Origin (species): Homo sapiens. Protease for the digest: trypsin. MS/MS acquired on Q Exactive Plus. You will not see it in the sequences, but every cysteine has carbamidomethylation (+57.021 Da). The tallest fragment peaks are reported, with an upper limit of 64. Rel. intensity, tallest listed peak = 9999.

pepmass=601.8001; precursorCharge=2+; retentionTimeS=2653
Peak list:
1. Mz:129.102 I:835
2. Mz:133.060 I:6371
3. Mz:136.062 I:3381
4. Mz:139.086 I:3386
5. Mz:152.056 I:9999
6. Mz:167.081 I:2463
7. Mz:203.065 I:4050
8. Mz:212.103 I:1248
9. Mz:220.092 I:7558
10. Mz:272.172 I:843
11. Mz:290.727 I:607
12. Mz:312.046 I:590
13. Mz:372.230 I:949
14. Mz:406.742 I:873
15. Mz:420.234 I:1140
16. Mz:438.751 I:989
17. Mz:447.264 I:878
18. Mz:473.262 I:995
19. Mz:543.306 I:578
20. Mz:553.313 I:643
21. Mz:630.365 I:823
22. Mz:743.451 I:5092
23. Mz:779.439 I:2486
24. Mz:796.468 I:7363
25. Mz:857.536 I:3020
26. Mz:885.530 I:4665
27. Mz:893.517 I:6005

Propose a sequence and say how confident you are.
AAS(+79.97)PPRPLLSN
Certainty: 0.99

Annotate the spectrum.
133.06: y1+, 220.09: y2+, 543.31: y5+, 796.47: y7+, 893.52: y8+, 447.26: y8++, 203.07: y2-NH3+, 779.44: y7-NH3+, 438.75: y8-NH3++, 212.10: b3-H3PO4+, 885.53: b9-H3PO4+

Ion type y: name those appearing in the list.
y1, y2, y5, y7 and y8.

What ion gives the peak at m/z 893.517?
m/z 893.517 is y8+: the last 8 residues (PPRPLLSN), charge 1+.

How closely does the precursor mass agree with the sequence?
The calculated m/z is 601.8001, so the error is 0.0 ppm.